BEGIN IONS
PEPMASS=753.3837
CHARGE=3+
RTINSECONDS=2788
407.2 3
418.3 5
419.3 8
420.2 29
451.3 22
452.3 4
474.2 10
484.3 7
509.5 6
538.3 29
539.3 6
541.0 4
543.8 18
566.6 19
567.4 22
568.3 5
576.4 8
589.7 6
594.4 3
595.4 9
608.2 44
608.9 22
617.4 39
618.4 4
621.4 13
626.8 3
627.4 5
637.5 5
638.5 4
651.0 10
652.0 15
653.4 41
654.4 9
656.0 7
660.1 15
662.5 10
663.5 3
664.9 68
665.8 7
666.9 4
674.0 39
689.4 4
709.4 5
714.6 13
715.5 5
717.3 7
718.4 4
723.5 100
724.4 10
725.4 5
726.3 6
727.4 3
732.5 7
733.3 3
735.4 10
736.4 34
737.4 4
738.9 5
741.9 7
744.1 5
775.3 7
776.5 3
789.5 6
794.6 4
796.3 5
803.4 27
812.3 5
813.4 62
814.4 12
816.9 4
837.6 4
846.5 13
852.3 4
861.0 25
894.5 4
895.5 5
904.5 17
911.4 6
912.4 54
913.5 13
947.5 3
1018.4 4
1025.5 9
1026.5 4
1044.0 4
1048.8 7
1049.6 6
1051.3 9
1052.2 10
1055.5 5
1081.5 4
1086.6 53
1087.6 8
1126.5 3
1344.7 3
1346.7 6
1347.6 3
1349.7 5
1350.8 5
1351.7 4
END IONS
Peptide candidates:
  (tmtpro)-FN(deam)AHGDANTIVC(cam)N(deam)SK(tmtpro) (confidence 98%)
Mods: a TMTpro tag on the N-terminus, deamidation on N2, carbamidomethylation on C12, deamidation on N13 and a TMTpro tag on K15; Chemical formula: C84[13C]14H154N22[15N]4O32S; Error: -0.1 ppm; Source protein: Galectin-1 (LGALS1, P09382); Organism: Homo sapiens
Ion assignments:
- 723.5: b11^2+
- 664.9: b10-H2O^2+
- 813.4: y4
- 912.4: y5
- 608.2: b9-H2O^2+
- 653.4: y3
- 674.0: b10^2+
- 617.4: b9^2+
- 538.3: y2
- 803.4: b12^2+
- 861.0: b13^2+
- 451.3: y1
- 567.4: b2
- 566.6: b8^2+
- 913.5: y5 isotope
- 846.5: y13^2+
- 474.2: b6^2+
- 1025.5: y6
- 654.4: y3 isotope
- 775.3: b4
- 1346.7: b10
- 568.3: b2 isotope
- 796.3: y4-NH3
- 894.5: y5-H2O
- 1026.5: y6 isotope
- 1018.4: b7
- 1126.5: y7
- 1347.6: b10 isotope
- 947.5: b6

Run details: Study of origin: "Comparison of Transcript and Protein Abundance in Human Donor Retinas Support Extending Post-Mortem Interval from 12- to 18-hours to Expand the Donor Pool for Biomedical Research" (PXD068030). Sample organism: Homo sapiens. The digestion used trypsin. Recorded with CID fragmentation (instrument: Orbitrap Eclipse). Expect fragment mass errors of up to 0.5 m/z.